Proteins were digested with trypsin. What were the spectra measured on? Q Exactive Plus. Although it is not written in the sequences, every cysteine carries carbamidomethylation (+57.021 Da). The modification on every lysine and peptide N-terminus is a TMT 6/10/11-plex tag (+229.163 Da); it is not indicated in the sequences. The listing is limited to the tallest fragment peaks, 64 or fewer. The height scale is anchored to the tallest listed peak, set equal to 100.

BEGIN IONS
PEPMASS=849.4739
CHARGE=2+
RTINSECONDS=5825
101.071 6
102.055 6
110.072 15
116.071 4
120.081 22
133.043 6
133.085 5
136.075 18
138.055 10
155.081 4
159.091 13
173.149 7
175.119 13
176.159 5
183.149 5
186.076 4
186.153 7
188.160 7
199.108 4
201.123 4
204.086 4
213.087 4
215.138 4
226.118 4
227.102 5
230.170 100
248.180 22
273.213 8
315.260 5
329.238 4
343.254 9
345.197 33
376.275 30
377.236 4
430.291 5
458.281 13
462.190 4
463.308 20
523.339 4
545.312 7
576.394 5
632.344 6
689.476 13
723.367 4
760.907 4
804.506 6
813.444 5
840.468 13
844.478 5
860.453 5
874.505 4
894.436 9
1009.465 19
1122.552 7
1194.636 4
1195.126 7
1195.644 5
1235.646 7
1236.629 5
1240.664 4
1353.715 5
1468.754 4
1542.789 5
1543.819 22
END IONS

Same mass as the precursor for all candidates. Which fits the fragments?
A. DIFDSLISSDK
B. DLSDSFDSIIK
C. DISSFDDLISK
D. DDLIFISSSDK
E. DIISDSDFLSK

The answer is C, DISSFDDLISK. How many b and y ions match? 4 for A, 9 for B, 14 for C, 2 for D and 9 for E.

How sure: 99%
Peak identities:
- y1, 376.275
- y2, 463.308
- y3, 576.394
- y4, 689.476
- y5, 804.506
- y9, 1240.664
- b1, 345.197
- b2, 458.281
- b3, 545.312
- b4, 632.344
- b6, 894.436
- b7, 1009.465
- b8, 1122.552
- b9, 1235.646
- a2, 430.291
- precursor-H2O²⁺, 840.468
- immonium F, 120.081
- cleaved tag, 230.170